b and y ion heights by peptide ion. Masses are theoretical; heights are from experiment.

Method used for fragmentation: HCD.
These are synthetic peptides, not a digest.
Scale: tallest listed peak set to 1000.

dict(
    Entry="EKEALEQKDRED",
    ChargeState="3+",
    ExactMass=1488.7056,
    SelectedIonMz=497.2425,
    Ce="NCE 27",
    moz=[331.659, 395.688, 419.188, 460.209, 516.751, 534.215, 552.270, 616.791, 662.310, 680.839, 700.351, 790.369],
    height=[73, 244, 49, 98, 195, 219, 415, 1000, 122, 49, 24, 49],
    ion=["y5++", "y6++", "y3+", "y7++", "y8++", "y4+", "y9++", "y10++", "y5+", "y11++", "b6+", "y6+"]
)

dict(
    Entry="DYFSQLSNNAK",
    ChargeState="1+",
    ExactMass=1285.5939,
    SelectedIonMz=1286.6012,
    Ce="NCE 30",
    moz=[218.150, 279.098, 332.193, 426.166, 446.236, 513.198, 533.268, 641.257, 646.352, 754.341, 774.410, 861.442, 1008.511, 1140.496, 1171.574],
    height=[110, 370, 230, 470, 380, 250, 1000, 270, 640, 320, 160, 330, 140, 150, 220],
    ion=["y2+", "b2+", "y3+", "b3+", "y4+", "b4+", "y5+", "b5+", "y6+", "b6+", "y7+", "y8+", "y9+", "b10+", "y10+"]
)

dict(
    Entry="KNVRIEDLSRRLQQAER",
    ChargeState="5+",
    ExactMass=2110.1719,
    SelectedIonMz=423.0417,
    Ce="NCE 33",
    moz=[175.119, 304.162, 375.199, 419.578, 428.238, 450.754, 457.920, 494.295, 500.934, 503.257, 538.629],
    height=[246, 49, 98, 1000, 33, 33, 131, 16, 82, 66, 98],
    ion=["y1+", "y2+", "y3+", "y10+++", "b7++", "y7++", "y11+++", "b12+++", "y12+++", "y4+", "y13+++"]
)

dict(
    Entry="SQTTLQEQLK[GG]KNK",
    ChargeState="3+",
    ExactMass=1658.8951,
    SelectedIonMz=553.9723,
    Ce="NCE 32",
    moz=[147.113, 216.098, 261.156, 316.198, 317.146, 372.740, 389.251, 436.769, 501.291, 531.277, 565.320, 621.862, 631.389, 672.386, 722.910, 744.473, 786.939, 872.531, 1001.574, 1129.632, 1242.716],
    height=[50, 370, 110, 10, 40, 20, 90, 20, 40, 10, 170, 270, 100, 380, 1000, 90, 10, 70, 150, 90, 40],
    ion=["y1+", "b2+", "y2+", "y4++", "b3+", "y5++", "y3+", "y6++", "y7++", "b5+", "y8++", "y9++", "y4+", "y10++", "y11++", "y5+", "y12++", "y6+", "y7+", "y8+", "y9+"]
)

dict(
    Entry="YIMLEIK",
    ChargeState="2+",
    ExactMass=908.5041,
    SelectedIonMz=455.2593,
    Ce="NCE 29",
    moz=[147.113, 260.197, 277.155, 389.239, 408.195, 502.324, 633.364, 746.448],
    height=[60, 240, 160, 80, 10, 150, 1000, 200],
    ion=["y1+", "y2+", "b2+", "y3+", "b3+", "y4+", "y5+", "y6+"]
)

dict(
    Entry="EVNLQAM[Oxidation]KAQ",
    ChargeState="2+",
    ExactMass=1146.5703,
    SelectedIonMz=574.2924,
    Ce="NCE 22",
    moz=[147.076, 218.114, 229.118, 343.161, 346.208, 403.215, 456.245, 460.237, 493.244, 501.258, 564.281, 584.304, 655.341, 692.340, 805.424, 919.467, 1001.508],
    height=[650, 210, 260, 390, 240, 160, 240, 590, 340, 230, 1000, 200, 130, 880, 360, 540, 450],
    ion=["y1+", "y2+", "b2+", "b3+", "y3+", "y7++", "b4+", "y8++", "y4+", "b9++", "y5+", "b5+", "b6+", "y6+", "y7+", "y8+", "b9+"]
)

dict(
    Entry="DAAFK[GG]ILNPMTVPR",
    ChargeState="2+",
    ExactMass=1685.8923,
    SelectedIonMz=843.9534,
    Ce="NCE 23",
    moz=[258.108, 272.172, 371.240, 405.177, 472.288, 603.328, 641.869, 647.315, 700.381, 715.403, 750.921, 760.399, 786.440, 814.424, 873.483, 927.508, 987.526, 1040.592, 1215.619, 1282.730, 1316.667, 1415.735, 1429.798],
    height=[130, 590, 190, 100, 90, 30, 210, 300, 1000, 430, 270, 390, 140, 740, 490, 690, 490, 570, 70, 150, 100, 310, 30],
    ion=["b3+", "y2+", "y3+", "b4+", "y4+", "y5+", "y10++", "b5+", "y6+", "y11++", "y12++", "b6+", "y13++", "y7+", "b7+", "y8+", "b8+", "y9+", "b10+", "y10+", "b11+", "b12+", "y11+"]
)

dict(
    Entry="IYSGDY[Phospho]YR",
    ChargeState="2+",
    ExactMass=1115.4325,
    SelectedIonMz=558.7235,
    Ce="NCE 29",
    moz=[175.119, 277.155, 338.182, 364.187, 420.650, 502.181, 581.212, 696.239, 753.260, 840.292, 1003.356],
    height=[20, 110, 20, 20, 30, 40, 60, 40, 190, 1000, 230],
    ion=["y1+", "b2+", "y2+", "b3+", "y6++", "y7++", "y3+", "y4+", "y5+", "y6+", "y7+"]
)

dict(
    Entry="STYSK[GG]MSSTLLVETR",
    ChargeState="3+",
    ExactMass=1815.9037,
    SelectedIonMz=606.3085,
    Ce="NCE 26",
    moz=[175.119, 189.087, 276.167, 309.184, 352.150, 365.727, 405.209, 439.182, 504.278, 568.803, 600.782, 617.362, 657.324, 681.320, 689.872, 730.446, 733.388, 812.361, 814.919, 831.493, 986.425, 1005.557, 1087.472, 1136.598, 1200.557],
    height=[40, 240, 170, 80, 20, 50, 370, 30, 1000, 20, 30, 990, 430, 40, 120, 280, 130, 30, 320, 110, 30, 110, 170, 70, 90],
    ion=["y1+", "b2+", "y2+", "y5++", "b3+", "y6++", "y3+", "b4+", "y4+", "y10++", "b10++", "y5+", "b11++", "b5+", "y11++", "y6+", "y12++", "b6+", "y13++", "y7+", "b8+", "y9+", "b9+", "y10+", "b10+"]
)

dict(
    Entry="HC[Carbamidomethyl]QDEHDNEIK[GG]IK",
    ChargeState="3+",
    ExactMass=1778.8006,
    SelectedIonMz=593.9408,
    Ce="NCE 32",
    moz=[147.113, 260.197, 298.097, 404.146, 426.155, 461.659, 502.335, 518.680, 541.182, 555.799, 583.202, 615.419, 620.320, 639.744, 670.225, 677.833, 741.863, 744.461, 760.813, 821.878, 858.504, 973.531, 1165.396],
    height=[510, 330, 580, 420, 120, 820, 500, 380, 1000, 320, 940, 410, 300, 360, 920, 90, 180, 260, 350, 670, 490, 610, 80],
    ion=["y1+", "y2+", "b2+", "b6++", "b3+", "b7++", "y3+", "b8++", "b4+", "y8++", "b9++", "y4+", "y9++", "b10++", "b5+", "y10++", "y11++", "y5+", "b11++", "y12++", "y6+", "y7+", "b9+"]
)

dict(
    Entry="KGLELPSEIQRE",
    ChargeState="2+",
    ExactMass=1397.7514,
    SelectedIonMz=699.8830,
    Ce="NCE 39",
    moz=[148.060, 186.124, 299.208, 304.162, 428.250, 429.719, 432.220, 541.334, 545.304, 674.347, 761.379, 854.462, 858.432, 971.516, 1100.558, 1213.642, 1270.664],
    height=[90, 80, 100, 60, 110, 30, 50, 80, 140, 40, 90, 10, 1000, 300, 140, 60, 170],
    ion=["y1+", "b2+", "b3+", "y2+", "b4+", "y7++", "y3+", "b5+", "y4+", "y5+", "y6+", "b8+", "y7+", "y8+", "y9+", "y10+", "y11+"]
)

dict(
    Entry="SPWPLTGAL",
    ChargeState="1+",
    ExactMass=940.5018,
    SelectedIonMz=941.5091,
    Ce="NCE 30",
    moz=[132.102, 185.092, 203.139, 260.160, 361.208, 371.171, 468.224, 571.345, 581.308, 682.356, 739.377, 757.424, 810.414, 854.477],
    height=[20, 80, 40, 30, 160, 250, 140, 1000, 100, 70, 60, 210, 90, 20],
    ion=["y1+", "b2+", "y2+", "y3+", "y4+", "b3+", "b4+", "y6+", "b5+", "b6+", "b7+", "y7+", "b8+", "y8+"]
)